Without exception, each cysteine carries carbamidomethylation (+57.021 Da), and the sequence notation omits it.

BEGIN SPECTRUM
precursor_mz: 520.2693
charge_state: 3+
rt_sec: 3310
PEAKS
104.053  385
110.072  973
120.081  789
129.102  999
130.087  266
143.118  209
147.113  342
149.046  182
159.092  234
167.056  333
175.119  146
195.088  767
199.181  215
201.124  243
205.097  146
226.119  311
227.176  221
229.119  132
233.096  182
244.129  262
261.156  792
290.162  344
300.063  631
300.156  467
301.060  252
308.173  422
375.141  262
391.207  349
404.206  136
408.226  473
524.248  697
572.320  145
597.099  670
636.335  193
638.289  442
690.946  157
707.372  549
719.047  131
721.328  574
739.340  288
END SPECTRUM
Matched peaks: 147.113 [y1], 261.156 [y2], 408.226 [y3], 636.335 [y5], 707.372 [y6], 195.088 [b2], 308.173 [b3], 524.248 [b5], 638.289 [b6], 739.340 [b7], 129.102 [y1-H2O], 130.087 [y1-NH3], 244.129 [y2-NH3], 290.162 [b3-H2O], 391.207 [b4-H2O], 721.328 [b7-H2O], 201.124 [internal-DI-CO], 229.119 [internal-DI], 300.156 [internal-LAD], 110.072 [immonium H], 120.081 [immonium F]
Matches:
#1 HGITDNTLADIFNK (prob. 99%)
Mods: none | Formula: C68H107N19O23 | Calculated mass: 1557.7787 Da | Share of listed intensity explained: 68% | Protein: Uncharacterized protein (HMPREF9195_00888, A0AA87NR89) | Observed mass: 1557.786 Da | Stretches of unproven order: H1-G2, T4-D5, D10-I11

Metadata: Conditions of this sample: material: cell pellet. The enzyme used for digestion was trypsin. Measured on Q Exactive.